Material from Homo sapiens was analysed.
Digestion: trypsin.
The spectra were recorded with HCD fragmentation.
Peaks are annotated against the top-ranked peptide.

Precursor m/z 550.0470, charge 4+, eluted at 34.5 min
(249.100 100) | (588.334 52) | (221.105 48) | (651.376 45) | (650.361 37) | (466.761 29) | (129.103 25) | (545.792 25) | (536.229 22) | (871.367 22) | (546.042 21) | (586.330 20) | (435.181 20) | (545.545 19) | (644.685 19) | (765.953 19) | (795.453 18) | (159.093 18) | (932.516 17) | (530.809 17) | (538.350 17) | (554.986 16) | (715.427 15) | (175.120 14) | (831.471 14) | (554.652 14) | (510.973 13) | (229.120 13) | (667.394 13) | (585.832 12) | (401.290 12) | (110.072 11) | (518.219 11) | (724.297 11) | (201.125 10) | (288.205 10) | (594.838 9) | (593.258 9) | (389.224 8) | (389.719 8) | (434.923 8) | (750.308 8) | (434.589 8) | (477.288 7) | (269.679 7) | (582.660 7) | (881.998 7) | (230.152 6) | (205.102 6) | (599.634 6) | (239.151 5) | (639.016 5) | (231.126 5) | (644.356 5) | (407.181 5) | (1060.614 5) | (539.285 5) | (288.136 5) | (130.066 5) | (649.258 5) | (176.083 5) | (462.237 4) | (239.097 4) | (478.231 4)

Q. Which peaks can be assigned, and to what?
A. 175.12: y_1, 288.21: y_2, 401.29: y_3, 538.35: y_4, 269.68: y_4++, 667.39: y_5, 795.45: y_6, 932.52: y_7, 466.76: y_7++, 1060.61: y_8, 530.81: y_8++, 594.84: y_9++, 651.38: y_10++, 434.59: y_10+++, 715.43: y_11++, 477.29: y_11+++, 765.95: y_12++, 510.97: y_12+++, 831.47: y_13++, 554.65: y_13+++, 882.00: y_14++, 588.33: y_14+++, 650.36: y_15+++, 249.10: b_2, 435.18: b_3, 536.23: b_4, 599.63: b_14+++, 389.22: y_6-H2O++, 389.72: y_6-NH3++, 585.83: y_9-H2O++, 586.33: y_9-NH3++, 518.22: b_4-H2O, 649.26: b_5-H2O, 750.31: b_6-H2O, 221.11: a_2, 407.18: a_3, 545.55: prec-H2O++++, 545.79: prec-NH3++++, 230.15: internal-TK, 288.14: internal-WT, 110.07: imm H, 159.09: imm W, 434.92: y_10+++ isotope, 546.04: prec-NH3++++ isotope, 554.99: y_13+++ isotope

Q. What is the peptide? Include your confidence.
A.
  [Gln->pyro-Glu]-QHWTMTKIQKHQEHILR | near certain, 99%

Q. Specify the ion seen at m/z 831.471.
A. The peak at m/z 831.471 belongs to y_13++, i.e. the last 13 residues (MTKIQKHQEHILR), charge 2+.